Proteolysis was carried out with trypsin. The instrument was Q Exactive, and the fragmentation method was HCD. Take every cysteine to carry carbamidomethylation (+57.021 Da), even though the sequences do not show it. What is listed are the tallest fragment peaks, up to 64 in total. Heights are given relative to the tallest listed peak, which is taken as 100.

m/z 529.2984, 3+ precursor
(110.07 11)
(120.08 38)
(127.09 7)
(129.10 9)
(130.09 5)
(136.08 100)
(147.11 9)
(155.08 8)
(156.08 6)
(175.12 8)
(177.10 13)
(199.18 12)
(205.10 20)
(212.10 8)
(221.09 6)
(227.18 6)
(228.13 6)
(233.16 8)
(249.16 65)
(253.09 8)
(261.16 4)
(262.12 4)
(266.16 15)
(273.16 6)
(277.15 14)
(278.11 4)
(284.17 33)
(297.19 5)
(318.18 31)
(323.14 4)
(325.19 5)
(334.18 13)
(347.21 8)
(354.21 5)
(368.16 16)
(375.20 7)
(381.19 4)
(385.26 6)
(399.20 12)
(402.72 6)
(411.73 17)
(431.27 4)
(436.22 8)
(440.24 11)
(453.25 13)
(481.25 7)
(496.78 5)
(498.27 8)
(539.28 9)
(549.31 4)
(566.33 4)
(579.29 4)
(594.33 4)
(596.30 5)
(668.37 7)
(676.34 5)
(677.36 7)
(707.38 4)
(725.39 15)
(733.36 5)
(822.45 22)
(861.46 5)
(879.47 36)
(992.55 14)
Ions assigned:
ion	m/z
y1 +K	147.11
y2 +H	284.17
y3 +D	399.20
y4 +V	498.27
y6 +GL	668.37
y7 +G	725.39
y8 +P	822.45
y8²⁺	411.73
y9 +G	879.47
y9²⁺	440.24
y10 +L	992.55
y10²⁺	496.78
b2 +LY	277.15
b3 +G	334.18
b4 +F	481.25
b5 +I	594.33
y1-H2O	129.10
y1-NH3	130.09
y2-H2O	266.16
y3-H2O	381.19
y7-H2O	707.38
y8-H2O²⁺	402.72
y9-H2O	861.46
a2	249.16
a4	453.25
a5	566.33
int. GP-CO	127.09
int. GP	155.08
int. GF-CO	177.10
int. IL-CO	199.18
int. GF	205.10
int. GPG	212.10
int. YG	221.09
int. IL	227.18
int. GGL	228.13
int. FI-CO	233.16
int. DH	253.09
int. FI	261.16
int. GFI	318.18
int. LGPG	325.19
int. YGF	368.16
int. GFIL	431.27
int. PGGLVD	539.28
imm(H)	110.07
imm(F)	120.08
imm(Y)	136.08
Leading candidate: LYGFILGPGGLVDHK
ID confidence: 0.99
Alternatives: none close
Modified residues: none; Elemental formula: C76H116N18O19; Calculated monoisotopic mass: 1584.8664 Da; Neutral mass: 1584.873 Da